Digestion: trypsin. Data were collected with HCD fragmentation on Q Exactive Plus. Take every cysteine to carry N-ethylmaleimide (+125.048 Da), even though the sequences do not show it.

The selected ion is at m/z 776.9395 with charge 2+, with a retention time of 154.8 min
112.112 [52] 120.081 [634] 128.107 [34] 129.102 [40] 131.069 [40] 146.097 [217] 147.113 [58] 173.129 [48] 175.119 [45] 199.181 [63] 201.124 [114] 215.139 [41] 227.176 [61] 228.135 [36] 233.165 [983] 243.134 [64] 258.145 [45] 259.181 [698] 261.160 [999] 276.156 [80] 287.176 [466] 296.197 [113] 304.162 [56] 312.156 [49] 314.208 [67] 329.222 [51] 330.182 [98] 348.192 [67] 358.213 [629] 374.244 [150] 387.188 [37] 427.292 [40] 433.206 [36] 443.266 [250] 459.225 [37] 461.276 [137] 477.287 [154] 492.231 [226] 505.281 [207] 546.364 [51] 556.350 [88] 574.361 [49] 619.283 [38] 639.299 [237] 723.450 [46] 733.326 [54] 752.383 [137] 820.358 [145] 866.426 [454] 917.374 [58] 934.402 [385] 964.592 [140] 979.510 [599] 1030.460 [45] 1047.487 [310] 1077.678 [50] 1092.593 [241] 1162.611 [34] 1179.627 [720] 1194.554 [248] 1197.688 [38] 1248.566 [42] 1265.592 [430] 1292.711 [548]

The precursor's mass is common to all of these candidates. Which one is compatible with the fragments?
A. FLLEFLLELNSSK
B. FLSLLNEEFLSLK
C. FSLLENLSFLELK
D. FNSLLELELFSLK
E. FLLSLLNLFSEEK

E.

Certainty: 99%
Peak annotations: imm(F) (120.08) | y_1-H2O (129.10) | y_1 (147.11) | int(LS-CO) (173.13) | int(LL-CO) (199.18) | int(LS) (201.12) | int(LL) (227.18) | int(LN) (228.14) | a_2 (233.17) | y_2-H2O (258.15) | b_2 (261.16) | y_2 (276.16) | int(LLS-H2O) (296.20) | int(LLS) (314.21) | int(LFS-H2O) (330.18) | int(LFS) (348.19) | b_3 (374.24) | y_3-H2O (387.19) | int(LLSL) (427.29) | b_4-H2O (443.27) | b_4 (461.28) | y_4 (492.23) | a_5 (546.36) | b_5-H2O (556.35) | b_5 (574.36) | y_5 (639.30) | y_6 (752.38) | y_7 (866.43) | y_8 (979.51) | y_9 (1092.59) | y_10 (1179.63) | y_11 (1292.71)